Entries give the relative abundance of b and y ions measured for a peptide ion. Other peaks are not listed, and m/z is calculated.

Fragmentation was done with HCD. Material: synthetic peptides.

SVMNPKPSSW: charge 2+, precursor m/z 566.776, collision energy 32
187.108	48	b2
205.097	34	y1
292.129	20	y2
318.148	8	b3
351.184	9	y6(2+)
379.161	3	y3
408.206	2	y7(2+)
432.191	5	b4
476.214	76	y4
604.309	19	y5
701.362	100	y6
815.405	28	y7
841.424	2	b8
928.456	7	b9
946.445	29	y8

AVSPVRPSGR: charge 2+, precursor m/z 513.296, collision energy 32
171.113	99	b2
175.119	64	y1
232.140	7	y2
258.145	46	b3
286.667	7	y5(2+)
336.201	13	y6(2+)
384.727	70	y7(2+)
416.225	100	y4
428.243	97	y8(2+)
477.778	25	y9(2+)
610.367	29	b6
768.448	13	y7
851.473	39	b9
855.480	18	y8

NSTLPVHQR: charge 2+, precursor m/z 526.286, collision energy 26
175.119	6	y1
202.082	14	b2
303.130	14	b3
303.178	5	y2
318.682	7	y5(2+)
425.748	13	y7(2+)
440.236	4	y3
469.264	13	y8(2+)
636.358	100	y5
749.442	18	y6